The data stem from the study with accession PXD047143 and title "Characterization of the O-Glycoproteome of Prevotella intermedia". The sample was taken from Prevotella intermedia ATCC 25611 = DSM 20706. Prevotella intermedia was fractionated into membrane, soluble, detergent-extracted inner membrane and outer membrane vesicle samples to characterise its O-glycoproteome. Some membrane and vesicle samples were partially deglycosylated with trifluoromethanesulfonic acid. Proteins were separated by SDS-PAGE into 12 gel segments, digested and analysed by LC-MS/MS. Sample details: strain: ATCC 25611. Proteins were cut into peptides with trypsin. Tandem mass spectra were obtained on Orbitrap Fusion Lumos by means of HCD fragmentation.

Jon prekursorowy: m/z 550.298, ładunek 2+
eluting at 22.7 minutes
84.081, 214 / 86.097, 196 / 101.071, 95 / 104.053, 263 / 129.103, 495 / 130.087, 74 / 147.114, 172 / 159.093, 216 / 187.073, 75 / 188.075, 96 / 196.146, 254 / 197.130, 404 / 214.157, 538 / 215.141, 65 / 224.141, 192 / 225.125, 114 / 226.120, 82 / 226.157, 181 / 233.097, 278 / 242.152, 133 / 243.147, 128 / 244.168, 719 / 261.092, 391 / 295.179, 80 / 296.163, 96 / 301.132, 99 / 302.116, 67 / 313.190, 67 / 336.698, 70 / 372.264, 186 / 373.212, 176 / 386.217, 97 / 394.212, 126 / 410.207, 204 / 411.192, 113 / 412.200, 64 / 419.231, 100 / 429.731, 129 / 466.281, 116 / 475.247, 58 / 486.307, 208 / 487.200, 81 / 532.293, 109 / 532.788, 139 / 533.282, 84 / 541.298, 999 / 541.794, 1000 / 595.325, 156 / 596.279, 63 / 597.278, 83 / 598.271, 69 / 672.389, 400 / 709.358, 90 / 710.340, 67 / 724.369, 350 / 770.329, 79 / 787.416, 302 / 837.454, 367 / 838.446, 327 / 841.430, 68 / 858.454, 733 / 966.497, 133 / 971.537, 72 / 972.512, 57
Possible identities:
1. QLADWNKPK [99%]
Elemental formula: C50H78N14O14
Calculated monoisotopic mass: 1098.5822 Da
Bond coverage: 8 of 8
Species: Prevotella intermedia
Measured neutral mass: 1098.581 Da
Order not shown by the fragments: none
Annotated peaks:
84.081, 214 "immonium K-NH3" / 86.097, 196 "immonium L/I" / 101.071, 95 "a1" / 104.053, 263 "unassigned" / 129.103, 495 "y1-H2O" / 130.087, 74 "y1-NH3" / 147.114, 172 "y1" / 159.093, 216 "immonium W" / 187.073, 75 "internal AD" / 188.075, 96 "unassigned" / 196.146, 254 "unassigned" / 197.130, 404 "unassigned" / 214.157, 538 "a2" / 215.141, 65 "unassigned" / 224.141, 192 "b2-H2O" / 225.125, 114 "b2-NH3" / 226.120, 82 "unassigned" / 226.157, 181 "y2-H2O" / 233.097, 278 "unassigned" / 242.152, 133 "b2" / 243.147, 128 "internal NK" / 244.168, 719 "y2" / 261.092, 391 "unassigned" / 295.179, 80 "b3-H2O" / 296.163, 96 "b3-NH3" / 301.132, 99 "internal WN" / 302.116, 67 "internal DW" / 313.190, 67 "b3" / 336.698, 70 "y5++" / 372.264, 186 "y3" / 373.212, 176 "unassigned" / 386.217, 97 "unassigned" / 394.212, 126 "y6++" / 410.207, 204 "b4-H2O" / 411.192, 113 "b4-NH3" / 412.200, 64 "unassigned" / 419.231, 100 "unassigned" / 429.731, 129 "y7++" / 466.281, 116 "unassigned" / 475.247, 58 "unassigned" / 486.307, 208 "y4" / 487.200, 81 "internal ADWN" / 532.293, 109 "unassigned" / 532.788, 139 "unassigned" / 533.282, 84 "unassigned" / 541.298, 999 "p-H2O++" / 541.794, 1000 "p-NH3++" / 595.325, 156 "unassigned" / 596.279, 63 "unassigned" / 597.278, 83 "unassigned" / 598.271, 69 "unassigned" / 672.389, 400 "y5" / 709.358, 90 "unassigned" / 710.340, 67 "unassigned" / 724.369, 350 "unassigned" / 770.329, 79 "unassigned" / 787.416, 302 "y6" / 837.454, 367 "unassigned" / 838.446, 327 "unassigned" / 841.430, 68 "y7-NH3" / 858.454, 733 "y7" / 966.497, 133 "unassigned" / 971.537, 72 "y8" / 972.512, 57 "unassigned"